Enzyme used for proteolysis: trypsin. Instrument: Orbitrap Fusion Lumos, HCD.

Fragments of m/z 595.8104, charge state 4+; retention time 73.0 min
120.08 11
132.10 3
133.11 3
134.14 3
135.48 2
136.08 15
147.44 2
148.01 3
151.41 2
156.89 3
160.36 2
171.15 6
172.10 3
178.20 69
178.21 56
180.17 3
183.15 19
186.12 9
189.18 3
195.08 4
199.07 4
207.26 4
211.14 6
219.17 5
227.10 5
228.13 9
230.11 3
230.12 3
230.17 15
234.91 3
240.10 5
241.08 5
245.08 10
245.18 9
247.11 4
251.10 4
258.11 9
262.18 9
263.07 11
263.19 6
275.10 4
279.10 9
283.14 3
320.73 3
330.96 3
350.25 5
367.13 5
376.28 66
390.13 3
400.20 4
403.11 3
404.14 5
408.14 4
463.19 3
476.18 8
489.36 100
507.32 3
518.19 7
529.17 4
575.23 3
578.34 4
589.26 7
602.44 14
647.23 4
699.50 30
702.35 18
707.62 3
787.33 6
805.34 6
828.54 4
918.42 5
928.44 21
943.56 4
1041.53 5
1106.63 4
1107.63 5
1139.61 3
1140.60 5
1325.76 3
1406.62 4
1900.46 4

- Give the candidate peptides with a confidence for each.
  NVDM(ox)LSELVQEYDEPILK(tmt)
ID confidence: almost certain, 99%

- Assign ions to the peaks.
  imm. Y (136.08), a2+ (186.12), intact tag (230.17), y2++ (245.18), y4++ (350.25), y1+ (376.28), internal EYD-H2O (390.13), internal EYD (408.14), internal DM(ox)LS (463.19), b4+ (476.18), y2+ (489.36), b5+ (589.26), y3+ (602.44), y4+ (699.50), b7-H2O+ (787.33), b7+ (805.34), y5+ (828.54), b8+ (918.42), y6+ (943.56), y7+ (1106.63), y7+ iso1 (1107.63)

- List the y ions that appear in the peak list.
  y1, y2, y3, y4, y5, y6 and y7.